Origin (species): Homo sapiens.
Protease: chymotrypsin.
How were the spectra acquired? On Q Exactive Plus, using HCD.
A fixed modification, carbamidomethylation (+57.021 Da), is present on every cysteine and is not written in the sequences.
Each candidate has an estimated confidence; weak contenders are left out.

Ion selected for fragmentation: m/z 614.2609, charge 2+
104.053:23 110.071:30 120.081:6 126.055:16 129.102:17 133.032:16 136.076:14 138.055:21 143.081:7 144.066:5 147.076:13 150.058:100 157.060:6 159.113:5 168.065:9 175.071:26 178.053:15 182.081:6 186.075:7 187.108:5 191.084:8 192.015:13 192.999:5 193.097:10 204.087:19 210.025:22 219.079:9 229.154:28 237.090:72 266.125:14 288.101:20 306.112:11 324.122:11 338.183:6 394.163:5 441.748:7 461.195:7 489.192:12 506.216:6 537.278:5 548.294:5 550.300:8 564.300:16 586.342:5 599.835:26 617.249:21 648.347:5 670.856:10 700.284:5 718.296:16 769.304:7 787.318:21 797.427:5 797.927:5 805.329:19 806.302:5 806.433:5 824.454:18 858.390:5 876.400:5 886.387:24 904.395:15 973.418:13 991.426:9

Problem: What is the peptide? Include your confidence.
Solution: GYMHQTSVSSM
Confidence: very high, 99%
Close rivals: nothing close

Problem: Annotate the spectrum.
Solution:
150.058 → y1
237.090 → y2
324.122 → y3
489.192 → b4
617.249 → b5
718.296 → b6
805.329 → b7
904.395 → b8
991.426 → b9
219.079 → y2-H2O
306.112 → y3-H2O
700.284 → b6-H2O
787.318 → b7-H2O
394.163 → b7-H2O^2
886.387 → b8-H2O
973.418 → b9-H2O
193.097 → a2
461.195 → a4
876.400 → a8
147.076 → int(SS-CO)
157.060 → int(SS-H2O)
159.113 → int(SV-CO)
175.071 → int(SS)
187.108 → int(SV)
266.125 → int(HQ)
104.053 → immonium M
110.071 → immonium H
136.076 → immonium Y